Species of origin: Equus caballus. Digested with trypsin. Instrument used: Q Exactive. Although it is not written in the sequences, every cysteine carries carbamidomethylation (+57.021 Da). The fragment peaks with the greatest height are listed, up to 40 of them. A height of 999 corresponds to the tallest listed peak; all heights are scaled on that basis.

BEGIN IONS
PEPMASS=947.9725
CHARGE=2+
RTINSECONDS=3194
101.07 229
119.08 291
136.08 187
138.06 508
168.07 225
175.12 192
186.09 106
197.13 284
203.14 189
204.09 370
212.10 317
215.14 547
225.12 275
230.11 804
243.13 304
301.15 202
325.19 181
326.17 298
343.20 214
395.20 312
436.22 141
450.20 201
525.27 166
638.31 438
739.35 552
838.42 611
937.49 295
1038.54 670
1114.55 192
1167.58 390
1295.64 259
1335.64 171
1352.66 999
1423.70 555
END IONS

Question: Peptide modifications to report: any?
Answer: No modifications to list.

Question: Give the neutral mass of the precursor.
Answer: Evaluating 2 × (m/z − 1.00728) gives 1893.930 Da.

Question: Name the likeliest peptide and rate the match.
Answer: ELTQAGQETVVTGWGYR, almost certain, 99%

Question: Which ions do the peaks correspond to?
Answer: y1 at 175.12; y3 at 395.20; y5 at 638.31; y6 at 739.35; y7 at 838.42; y8 at 937.49; y9 at 1038.54; y10 at 1167.58; y11 at 1295.64; y12 at 1352.66; y13 at 1423.70; b2 at 243.13; y12-NH3 at 1335.64; b2-H2O at 225.12; b3-H2O at 326.17; b5-H2O at 525.27; a2 at 215.14; internal-GQ at 186.09; internal-TQ-H2O at 212.10; internal-TQ at 230.11; internal-TQA at 301.15; internal-LTQ-H2O at 325.19; internal-LTQ at 343.20; Q immonium at 101.07; Y immonium at 136.08